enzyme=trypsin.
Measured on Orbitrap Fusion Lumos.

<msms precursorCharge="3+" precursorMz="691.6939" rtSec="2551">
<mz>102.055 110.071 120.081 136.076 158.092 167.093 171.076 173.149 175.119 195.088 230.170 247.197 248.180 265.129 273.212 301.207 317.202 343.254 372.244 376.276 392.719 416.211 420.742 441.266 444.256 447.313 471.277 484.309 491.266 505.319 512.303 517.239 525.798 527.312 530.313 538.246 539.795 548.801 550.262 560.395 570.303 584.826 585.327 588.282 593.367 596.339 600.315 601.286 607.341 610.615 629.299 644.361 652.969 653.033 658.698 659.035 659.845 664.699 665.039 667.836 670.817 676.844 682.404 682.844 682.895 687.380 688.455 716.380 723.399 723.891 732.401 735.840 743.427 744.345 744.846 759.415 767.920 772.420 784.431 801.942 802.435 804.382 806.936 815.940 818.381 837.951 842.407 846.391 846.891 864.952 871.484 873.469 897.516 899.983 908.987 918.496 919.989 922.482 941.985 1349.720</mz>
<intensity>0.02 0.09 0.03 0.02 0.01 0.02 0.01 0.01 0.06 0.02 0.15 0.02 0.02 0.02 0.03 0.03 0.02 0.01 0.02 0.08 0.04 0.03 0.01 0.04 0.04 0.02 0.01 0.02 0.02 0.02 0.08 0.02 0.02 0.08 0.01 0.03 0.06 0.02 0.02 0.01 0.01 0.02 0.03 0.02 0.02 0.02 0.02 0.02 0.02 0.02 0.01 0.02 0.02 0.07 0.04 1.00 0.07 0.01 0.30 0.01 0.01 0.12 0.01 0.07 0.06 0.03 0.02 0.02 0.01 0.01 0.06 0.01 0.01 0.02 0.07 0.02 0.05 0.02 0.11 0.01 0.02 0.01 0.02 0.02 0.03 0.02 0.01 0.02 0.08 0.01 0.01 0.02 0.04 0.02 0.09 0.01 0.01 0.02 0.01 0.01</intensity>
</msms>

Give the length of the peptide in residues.
Number of residues: 18.

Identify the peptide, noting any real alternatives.
(tmt)-AAS(ph)APPTDRLPPASSLGR
Confidence: 99%

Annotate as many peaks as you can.
158.092 -> y1-NH3+, 175.119 -> y1+, 230.170 -> intact tag, 273.212 -> a1+, 301.207 -> b1+, 372.244 -> b2+, 392.719 -> y8++, 441.266 -> b3-H3PO4+, 512.303 -> b4-H3PO4+, 527.312 -> y10++, 539.795 -> b9-H3PO4++, 584.826 -> y11++, 585.327 -> y11++ M+1, 596.339 -> b10-H3PO4++, 659.035 -> parent-H3PO4+++, 687.380 -> y7+, 723.399 -> y14-H2O++, 723.891 -> y14-NH3++, 732.401 -> y14++, 767.920 -> y15++, 772.420 -> b14-H3PO4++, 784.431 -> y8+, 802.435 -> y16-H3PO4++, 804.382 -> b6+, 815.940 -> b15-H3PO4++, 837.951 -> y17-H3PO4++, 842.407 -> y16-H2O++, 897.516 -> y9+, 922.482 -> b8-H3PO4+, 1349.720 -> y13-NH3+

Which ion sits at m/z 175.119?
mz=175.119; ion=y1+; description=the last residue (R), charge 1+

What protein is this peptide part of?
Proline rich basic protein 1 (Prob1, A0A087WR45), residues 846 to 863.

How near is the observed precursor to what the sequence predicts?
With a calculated m/z of 691.6946, the error comes to -1.0 ppm.